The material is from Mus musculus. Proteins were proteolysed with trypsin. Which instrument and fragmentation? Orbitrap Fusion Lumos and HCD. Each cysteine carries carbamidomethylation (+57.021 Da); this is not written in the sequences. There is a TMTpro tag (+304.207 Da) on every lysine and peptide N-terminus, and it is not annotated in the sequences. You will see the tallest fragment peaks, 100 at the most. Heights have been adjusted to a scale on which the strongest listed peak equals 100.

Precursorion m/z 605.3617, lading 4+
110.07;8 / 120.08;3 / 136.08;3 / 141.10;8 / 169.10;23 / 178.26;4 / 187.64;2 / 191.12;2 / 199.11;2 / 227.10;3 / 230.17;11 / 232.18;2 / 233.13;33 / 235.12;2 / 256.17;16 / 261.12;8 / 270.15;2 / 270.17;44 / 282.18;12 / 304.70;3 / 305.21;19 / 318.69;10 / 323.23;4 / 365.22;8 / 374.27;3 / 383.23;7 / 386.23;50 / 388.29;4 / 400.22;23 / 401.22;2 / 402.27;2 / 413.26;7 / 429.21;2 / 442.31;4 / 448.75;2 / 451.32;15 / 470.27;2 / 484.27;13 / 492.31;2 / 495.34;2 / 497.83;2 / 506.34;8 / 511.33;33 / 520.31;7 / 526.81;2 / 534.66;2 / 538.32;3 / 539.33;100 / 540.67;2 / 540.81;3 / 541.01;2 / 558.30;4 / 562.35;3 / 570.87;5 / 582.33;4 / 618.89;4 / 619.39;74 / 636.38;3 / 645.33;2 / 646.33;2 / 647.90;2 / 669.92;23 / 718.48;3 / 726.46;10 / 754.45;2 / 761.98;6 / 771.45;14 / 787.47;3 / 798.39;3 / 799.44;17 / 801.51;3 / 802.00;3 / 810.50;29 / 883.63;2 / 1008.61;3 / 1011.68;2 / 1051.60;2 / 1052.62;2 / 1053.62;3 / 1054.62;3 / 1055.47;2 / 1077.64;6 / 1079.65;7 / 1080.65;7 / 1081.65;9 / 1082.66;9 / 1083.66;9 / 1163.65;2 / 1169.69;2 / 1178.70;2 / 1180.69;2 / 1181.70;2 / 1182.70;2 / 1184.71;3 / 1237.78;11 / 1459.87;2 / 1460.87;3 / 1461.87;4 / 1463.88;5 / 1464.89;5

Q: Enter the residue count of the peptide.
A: 13 residues.

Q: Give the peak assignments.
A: 451.32 y1 +K, 883.63 y2 +K, 442.31 y2^2, 1011.68 y3 +Q, 506.34 y3^2, 570.87 y4^2 +E, 1237.78 y5 +P, 619.39 y5^2, 413.26 y5^3, 669.92 y6^2 +T, 726.46 y7^2 +L, 761.98 y8^2 +A, 810.50 y9^2 +P, 540.67 y9^3, 402.27 b1 +P, 539.33 b2 +H, 270.17 b2^2, 636.38 b3 +P, 318.69 b3^2, 799.44 b4 +Y, 400.22 b4^2, 448.75 b5^2 +P, 484.27 b6^2 +A, 540.81 b7^2 +L, 497.83 y3-NH3^2, 562.35 y4-NH3^2, 1163.65 b8-H2O, 582.33 b8-H2O^2, 374.27 a1, 511.33 a2, 771.45 a4, 141.10 int(PA-CO), 169.10 int(PA), 199.11 int(TP), 227.10 int(PE), 233.13 int(PY-CO), 235.12 int(HP), 261.12 int(PY), 282.18 int(PAL), 383.23 int(PALT), 429.21 int(PYPA), 787.47 int(PEQK), 110.07 immonium H, 136.08 immonium Y, 305.21 whole tag, 541.01 y9^3 13C

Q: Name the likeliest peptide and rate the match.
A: {"PHPYPALTPEQKK": 0.90}

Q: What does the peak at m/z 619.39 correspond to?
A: The identity of the m/z 619.39 peak is y5^2: the last 5 residues (PEQKK), charge 2+.